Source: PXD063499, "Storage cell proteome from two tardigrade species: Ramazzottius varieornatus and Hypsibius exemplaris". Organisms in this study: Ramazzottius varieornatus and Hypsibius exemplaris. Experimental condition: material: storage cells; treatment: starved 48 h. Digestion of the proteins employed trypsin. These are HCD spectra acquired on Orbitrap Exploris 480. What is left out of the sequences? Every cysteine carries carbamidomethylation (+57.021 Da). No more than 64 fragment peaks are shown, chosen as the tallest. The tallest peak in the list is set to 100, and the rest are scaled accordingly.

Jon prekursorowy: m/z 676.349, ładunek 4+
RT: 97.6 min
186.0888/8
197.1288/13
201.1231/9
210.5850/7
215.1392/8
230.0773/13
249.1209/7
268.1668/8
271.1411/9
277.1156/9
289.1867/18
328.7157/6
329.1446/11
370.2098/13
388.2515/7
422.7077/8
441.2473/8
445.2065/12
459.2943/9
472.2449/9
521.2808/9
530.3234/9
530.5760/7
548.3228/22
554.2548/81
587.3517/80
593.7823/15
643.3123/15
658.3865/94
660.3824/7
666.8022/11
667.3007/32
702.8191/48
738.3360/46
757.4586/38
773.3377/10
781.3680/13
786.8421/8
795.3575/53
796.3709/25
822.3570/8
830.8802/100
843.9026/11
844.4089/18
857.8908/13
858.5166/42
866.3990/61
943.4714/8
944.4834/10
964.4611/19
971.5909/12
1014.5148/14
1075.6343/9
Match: DNVVHAAHVAGDM[Oxidation]AANAALTVAGAAVAAK (99%)
Mods: oxidation on M13 | Chemical formula: C114H188N36O38S | Bonds covered: 20 of 28 | Source protein: LEA5 (RvY_18026-1, A0A1D1W653) | Protein positions: 325-353 | Organism: Ramazzottius varieornatus | Precursor neutral mass: 2701.367 Da | Stretches of unproven order: D1-N2, V4-H8, G11-D12, A27-K29
Labelled peaks: internal AN 186.0888 | internal LT-H2O 197.1288 | y2-NH3 201.1231 | internal LT 215.1392 | b2 230.0773 | internal AGAA 271.1411 | y3 289.1867 | b3 329.1446 | internal NAAL 370.2098 | y4 388.2515 | b8²⁺ 422.7077 | b13³⁺ 445.2065 | y5 459.2943 | b9²⁺ 472.2449 | y6 530.3234 | b16³⁺ 530.5760 | y13-H2O²⁺ 548.3228 | b17³⁺ 554.2548 | y7 587.3517 | b12²⁺ 593.7823 | y8 658.3865 | b13²⁺ 667.3007 | b14²⁺ 702.8191 | b15²⁺ 738.3360 | y9 757.4586 | b16-NH3²⁺ 786.8421 | b16²⁺ 795.3575 | b17-NH3²⁺ 822.3570 | b17²⁺ 830.8802 | b8 844.4089 | b18-NH3²⁺ 857.8908 | y10 858.5166 | b18²⁺ 866.3990 | b9 943.4714 | b20-H2O²⁺ 964.4611 | y11 971.5909 | b10 1014.5148